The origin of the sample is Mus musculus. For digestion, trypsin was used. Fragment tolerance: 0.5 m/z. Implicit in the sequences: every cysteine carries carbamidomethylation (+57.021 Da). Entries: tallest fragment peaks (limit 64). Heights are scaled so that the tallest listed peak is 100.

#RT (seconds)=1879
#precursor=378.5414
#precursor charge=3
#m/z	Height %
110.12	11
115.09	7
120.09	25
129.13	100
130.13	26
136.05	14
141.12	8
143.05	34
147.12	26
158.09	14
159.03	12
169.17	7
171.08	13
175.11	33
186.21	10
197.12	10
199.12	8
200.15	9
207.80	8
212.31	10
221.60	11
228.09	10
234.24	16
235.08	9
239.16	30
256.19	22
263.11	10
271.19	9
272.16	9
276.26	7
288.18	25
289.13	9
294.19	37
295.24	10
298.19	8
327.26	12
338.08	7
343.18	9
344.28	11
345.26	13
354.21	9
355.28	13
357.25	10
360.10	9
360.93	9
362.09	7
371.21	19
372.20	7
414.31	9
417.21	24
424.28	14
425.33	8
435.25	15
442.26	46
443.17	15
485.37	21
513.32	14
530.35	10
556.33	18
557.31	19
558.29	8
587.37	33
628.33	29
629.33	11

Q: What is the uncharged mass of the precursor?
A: Mass (neutral) 1132.602 Da, computed as (m/z − 1.00728) × 3.

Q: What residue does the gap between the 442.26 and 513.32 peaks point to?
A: Observed difference: 71.06. Matching residue: alanine (A). Residue mass: 71.04.

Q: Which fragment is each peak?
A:
y1 +R: 175.11
y2 +L: 288.18
y3 +M[+15.9949]: 435.25
b2 +VR: 256.19
b3 +V: 355.28
b4 +S: 442.26
b4²⁺: 221.60
b5 +A: 513.32
b6 +D: 628.33
y1-NH3: 158.09
y2-NH3: 271.19
y3-H2O: 417.21
b2-NH3: 239.16
a3: 327.26
b4 M+1: 443.17
b6 M+1: 629.33

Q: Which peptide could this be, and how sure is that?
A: VRVSADAM[+15.9949]LR
Est. probability: 99%

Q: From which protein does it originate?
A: Troponin I, slow skeletal muscle (Tnni1, Q9WUZ5), residues 116 to 125.

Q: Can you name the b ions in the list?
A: b2, b3, b4, b5 and b6.

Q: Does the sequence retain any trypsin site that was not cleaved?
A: missed=1; after R2.

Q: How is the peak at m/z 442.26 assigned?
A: The signal at m/z 442.26 is annotated b4: the first 4 residues (VRVS), charge 1+.